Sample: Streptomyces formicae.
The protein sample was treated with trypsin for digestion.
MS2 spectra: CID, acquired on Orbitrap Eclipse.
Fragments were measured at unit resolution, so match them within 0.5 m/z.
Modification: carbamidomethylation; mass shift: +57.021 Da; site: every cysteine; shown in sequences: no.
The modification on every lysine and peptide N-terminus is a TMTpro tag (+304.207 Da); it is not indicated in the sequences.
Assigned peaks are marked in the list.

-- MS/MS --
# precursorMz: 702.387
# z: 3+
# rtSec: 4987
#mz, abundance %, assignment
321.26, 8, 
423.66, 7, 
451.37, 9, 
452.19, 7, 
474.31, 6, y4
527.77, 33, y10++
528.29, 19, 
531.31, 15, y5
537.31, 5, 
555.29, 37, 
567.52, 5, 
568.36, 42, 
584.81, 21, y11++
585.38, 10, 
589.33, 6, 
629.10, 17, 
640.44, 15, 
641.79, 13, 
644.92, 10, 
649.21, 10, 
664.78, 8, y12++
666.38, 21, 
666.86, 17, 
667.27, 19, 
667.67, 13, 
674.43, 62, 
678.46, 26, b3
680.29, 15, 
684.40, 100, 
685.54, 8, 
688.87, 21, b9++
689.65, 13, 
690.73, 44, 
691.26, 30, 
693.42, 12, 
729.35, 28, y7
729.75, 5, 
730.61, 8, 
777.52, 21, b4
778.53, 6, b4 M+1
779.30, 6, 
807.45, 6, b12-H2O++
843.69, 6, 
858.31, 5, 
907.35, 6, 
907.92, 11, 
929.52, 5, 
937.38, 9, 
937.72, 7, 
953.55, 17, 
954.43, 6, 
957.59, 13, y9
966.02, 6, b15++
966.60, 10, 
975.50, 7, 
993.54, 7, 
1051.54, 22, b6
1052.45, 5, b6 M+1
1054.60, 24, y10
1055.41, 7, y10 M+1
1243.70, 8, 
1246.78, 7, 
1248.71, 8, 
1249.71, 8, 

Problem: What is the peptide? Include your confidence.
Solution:
1) LIFVCNPNNPTGTVVR - near certain

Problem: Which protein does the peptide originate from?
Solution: Aromatic amino acid aminotransferase (pat, A0A291QBL9), residues 155 to 170.

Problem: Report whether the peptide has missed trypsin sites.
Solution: None.